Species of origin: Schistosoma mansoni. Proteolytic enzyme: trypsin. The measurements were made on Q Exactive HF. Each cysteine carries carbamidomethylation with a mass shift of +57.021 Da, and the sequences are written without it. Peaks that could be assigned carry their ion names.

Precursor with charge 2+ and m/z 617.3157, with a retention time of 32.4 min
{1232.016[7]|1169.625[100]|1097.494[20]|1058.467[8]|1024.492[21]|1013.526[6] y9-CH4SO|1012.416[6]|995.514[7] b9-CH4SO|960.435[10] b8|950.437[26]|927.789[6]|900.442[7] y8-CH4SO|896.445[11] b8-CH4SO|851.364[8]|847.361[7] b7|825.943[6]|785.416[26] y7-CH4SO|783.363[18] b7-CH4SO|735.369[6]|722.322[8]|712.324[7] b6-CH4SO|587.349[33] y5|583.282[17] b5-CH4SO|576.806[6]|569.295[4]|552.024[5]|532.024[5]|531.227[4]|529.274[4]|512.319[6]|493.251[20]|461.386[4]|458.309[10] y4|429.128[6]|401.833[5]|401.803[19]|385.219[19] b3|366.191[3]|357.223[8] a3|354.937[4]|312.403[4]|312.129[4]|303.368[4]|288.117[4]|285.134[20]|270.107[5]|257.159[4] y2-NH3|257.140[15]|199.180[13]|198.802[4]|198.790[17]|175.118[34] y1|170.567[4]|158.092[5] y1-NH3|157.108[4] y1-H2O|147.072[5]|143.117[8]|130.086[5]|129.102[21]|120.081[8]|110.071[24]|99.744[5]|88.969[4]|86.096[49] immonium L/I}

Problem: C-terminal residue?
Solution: R = arginine.

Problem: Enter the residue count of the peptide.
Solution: 10 amino acid residues.

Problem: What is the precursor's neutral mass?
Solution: The calculation (m/z − 1.00728) × 2 returns 1232.617 Da.

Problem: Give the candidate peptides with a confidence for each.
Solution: RLDM(ox)DEALVR 99%
Likely co-fragmented peptide: HFVEGGDFGNR/2 at m/z 617.78, with b2 285.134, y4 493.251, y7 722.322, y8 851.364, y9 950.437, y10 1097.494